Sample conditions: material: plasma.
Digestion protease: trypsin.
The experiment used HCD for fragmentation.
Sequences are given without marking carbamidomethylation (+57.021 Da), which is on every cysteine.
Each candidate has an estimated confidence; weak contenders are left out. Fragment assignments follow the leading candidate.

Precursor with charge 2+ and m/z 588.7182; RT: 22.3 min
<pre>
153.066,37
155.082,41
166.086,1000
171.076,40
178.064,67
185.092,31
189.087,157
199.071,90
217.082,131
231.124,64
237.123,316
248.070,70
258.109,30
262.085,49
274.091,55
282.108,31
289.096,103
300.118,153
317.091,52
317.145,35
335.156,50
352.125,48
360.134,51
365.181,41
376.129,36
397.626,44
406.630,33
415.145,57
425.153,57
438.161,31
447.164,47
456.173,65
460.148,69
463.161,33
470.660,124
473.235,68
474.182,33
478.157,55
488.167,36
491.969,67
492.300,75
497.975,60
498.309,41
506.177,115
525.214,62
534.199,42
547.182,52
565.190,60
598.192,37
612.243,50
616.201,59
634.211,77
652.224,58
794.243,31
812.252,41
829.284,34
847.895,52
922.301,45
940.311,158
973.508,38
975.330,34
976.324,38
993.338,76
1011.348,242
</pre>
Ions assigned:
166.086 y1
237.123 y2
1011.348 b9
940.311 b8
189.087 a2
300.118 b3-H2O
217.082 b2
289.096 int. CQ
199.071 b2-H2O
634.211 b6-H2O
993.338 b9-H2O
248.070 int. CS
460.148 b4-H2O
525.214 y4
565.190 b5
652.224 b6
478.157 b4
547.182 b5-H2O
360.134 int. CQA
612.243 y5
262.085 int. TC
447.164 int. SCQA
922.301 b8-H2O
365.181 y3
812.252 b7
376.129 int. SCQ
463.161 int. SSCQ
794.243 b7-H2O
Best candidate: DTTCSSCQAF, firm
Modified residues: only the fixed ones
Chemical formula: C45H69N13O20S2
Monoisotopic mass: 1175.4223 Da
Mass error: -0.4 ppm
Intensity explained: 65%
Bonds covered: 7 of 9
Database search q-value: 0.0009
Precursor neutral mass: 1175.422 Da
Order taken from the database: D1-T2, T3-C4